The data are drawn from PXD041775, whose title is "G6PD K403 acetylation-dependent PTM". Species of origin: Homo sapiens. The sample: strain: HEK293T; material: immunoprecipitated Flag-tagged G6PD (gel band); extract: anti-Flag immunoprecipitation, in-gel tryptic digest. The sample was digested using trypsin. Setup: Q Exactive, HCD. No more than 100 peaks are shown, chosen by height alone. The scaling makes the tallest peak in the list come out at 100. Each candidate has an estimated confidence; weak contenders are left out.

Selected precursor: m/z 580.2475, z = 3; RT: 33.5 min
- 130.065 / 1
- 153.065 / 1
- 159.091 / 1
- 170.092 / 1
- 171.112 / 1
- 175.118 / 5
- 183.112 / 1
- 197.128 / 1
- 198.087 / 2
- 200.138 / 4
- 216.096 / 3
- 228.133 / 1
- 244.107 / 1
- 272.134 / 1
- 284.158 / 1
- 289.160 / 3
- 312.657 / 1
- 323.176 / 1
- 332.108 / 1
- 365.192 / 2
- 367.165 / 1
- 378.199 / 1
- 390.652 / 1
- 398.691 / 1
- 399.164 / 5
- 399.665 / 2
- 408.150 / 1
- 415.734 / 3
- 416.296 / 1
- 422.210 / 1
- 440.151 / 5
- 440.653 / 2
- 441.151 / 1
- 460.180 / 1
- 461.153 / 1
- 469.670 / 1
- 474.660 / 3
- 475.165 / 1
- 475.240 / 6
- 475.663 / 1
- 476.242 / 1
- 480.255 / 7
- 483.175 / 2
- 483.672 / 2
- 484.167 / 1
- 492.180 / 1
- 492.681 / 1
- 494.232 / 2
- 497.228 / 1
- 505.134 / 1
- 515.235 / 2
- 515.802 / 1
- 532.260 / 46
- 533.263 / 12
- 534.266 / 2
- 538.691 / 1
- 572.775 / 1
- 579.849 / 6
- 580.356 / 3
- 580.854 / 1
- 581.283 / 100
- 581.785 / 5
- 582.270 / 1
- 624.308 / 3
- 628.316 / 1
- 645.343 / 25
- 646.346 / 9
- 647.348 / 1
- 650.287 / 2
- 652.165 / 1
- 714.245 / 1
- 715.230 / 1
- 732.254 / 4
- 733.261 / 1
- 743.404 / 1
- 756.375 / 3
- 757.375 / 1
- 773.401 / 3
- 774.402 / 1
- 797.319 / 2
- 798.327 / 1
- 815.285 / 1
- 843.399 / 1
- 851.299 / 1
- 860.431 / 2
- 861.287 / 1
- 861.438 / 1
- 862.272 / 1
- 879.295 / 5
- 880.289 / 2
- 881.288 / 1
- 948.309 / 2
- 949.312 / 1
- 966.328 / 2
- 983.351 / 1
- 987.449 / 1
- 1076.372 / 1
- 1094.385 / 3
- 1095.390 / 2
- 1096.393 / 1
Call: NIHESC[+47.9847]M[+15.9949]SQIGWNR - 90%
PTMs: trioxidation on C6 and oxidation on M7
Chemical formula: C69H107N23O26S2
Precursor mass error: +0.4 ppm
Intensity explained: 51%
Cleavages seen: 11 of 13
Protein: Glucose-6-phosphate 1-dehydrogenase (G6PD, P11413)
Protein positions: 153-166
Taxon: Homo sapiens
Order not fixed by the main ion series: N1-I2, S5-C6
Annotation:
W immonium	159.091
int IG	171.112
y1	175.118
int SQ-H2O	198.087
a2	200.138
int SQ	216.096
b2	228.133
int GW	244.107
y2-NH3	272.134
y2	289.160
y5++	323.176
b3	365.192
y7-NH3++	422.210
b7++	440.151
b7++ M+1	440.653
b7++ M+2	441.151
b8-H2O++	474.660
b8-H2O++ M+1	475.165
y3	475.240
b8-H2O++ M+2	475.663
y3 M+1	476.242
b4	494.232
int HESC[+47.9847]	505.134
y4-NH3	515.235
y4	532.260
y4 M+1	533.263
y4 M+2	534.266
b9-H2O++	538.691
y5-NH3	628.316
y5	645.343
y5 M+1	646.346
y5 M+2	647.348
b6-H2O	714.245
b6-NH3	715.230
b6	732.254
b6 M+1	733.261
y6-NH3	756.375
y6-NH3 M+1	757.375
y6	773.401
y6 M+1	774.402
y7-NH3	843.399
a7	851.299
y7	860.431
b7-H2O	861.287
y7 M+1	861.438
b7-NH3	862.272
b7	879.295
b8-H2O	948.309
b8-H2O M+1	949.312
b8	966.328
b9-H2O	1076.372
b9	1094.385
b9 M+1	1095.390
b9 M+2	1096.393